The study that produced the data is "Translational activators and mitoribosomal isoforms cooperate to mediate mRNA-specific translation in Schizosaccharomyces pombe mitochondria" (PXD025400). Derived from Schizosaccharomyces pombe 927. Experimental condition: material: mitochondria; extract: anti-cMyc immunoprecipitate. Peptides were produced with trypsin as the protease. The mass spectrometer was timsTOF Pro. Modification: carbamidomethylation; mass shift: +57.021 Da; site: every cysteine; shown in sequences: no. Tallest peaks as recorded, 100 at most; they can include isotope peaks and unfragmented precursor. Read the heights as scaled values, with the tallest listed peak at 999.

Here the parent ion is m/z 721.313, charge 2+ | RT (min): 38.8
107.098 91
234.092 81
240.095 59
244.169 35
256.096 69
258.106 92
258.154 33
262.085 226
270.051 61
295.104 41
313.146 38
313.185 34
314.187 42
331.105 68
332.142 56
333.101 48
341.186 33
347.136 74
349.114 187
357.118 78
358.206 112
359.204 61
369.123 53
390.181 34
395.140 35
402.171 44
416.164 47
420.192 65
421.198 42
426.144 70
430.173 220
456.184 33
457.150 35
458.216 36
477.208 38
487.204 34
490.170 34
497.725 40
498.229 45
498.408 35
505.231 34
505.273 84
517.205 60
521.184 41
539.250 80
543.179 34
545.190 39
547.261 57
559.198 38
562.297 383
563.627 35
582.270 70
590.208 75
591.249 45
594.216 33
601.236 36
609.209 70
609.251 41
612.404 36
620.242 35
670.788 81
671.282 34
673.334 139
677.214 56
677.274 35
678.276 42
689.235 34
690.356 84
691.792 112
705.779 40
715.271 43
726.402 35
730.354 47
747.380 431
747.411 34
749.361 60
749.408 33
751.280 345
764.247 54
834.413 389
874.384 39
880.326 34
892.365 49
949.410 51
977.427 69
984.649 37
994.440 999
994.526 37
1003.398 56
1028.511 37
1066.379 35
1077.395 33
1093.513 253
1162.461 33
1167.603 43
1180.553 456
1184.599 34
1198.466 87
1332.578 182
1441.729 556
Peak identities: y2 244.169; y3 358.206; y4 505.273; y5 562.297; y6 690.356; y7 747.380; y8 834.413; y9 994.440; y9++ 497.725; y10 1093.513; y10++ 547.261; y11 1180.553; y12++ 670.788; b2 262.085; b3 349.114; b8 880.326; b11 1198.466; y3-NH3 341.186; y6-NH3 673.334; y7-NH3 730.354; y9-NH3 977.427; y11-NH3++ 582.270; b3-H2O 331.105; b4-H2O 430.173; b5-H2O 590.208; a2 234.092; internal-CSV 347.136; y9++ iso1 498.229
Proposed peptide: TCSVCSGQGFNPK
P(correct): 99%
PTMs: only the fixed ones
Formula: C58H92N18O21S2
Calculated monoisotopic mass: 1440.6126 Da
Intensity explained: 53%
Backbone bonds with an ion: 11 of 12
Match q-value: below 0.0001
Measured neutral mass: 1440.611 Da
Stretches of unproven order: P12-K13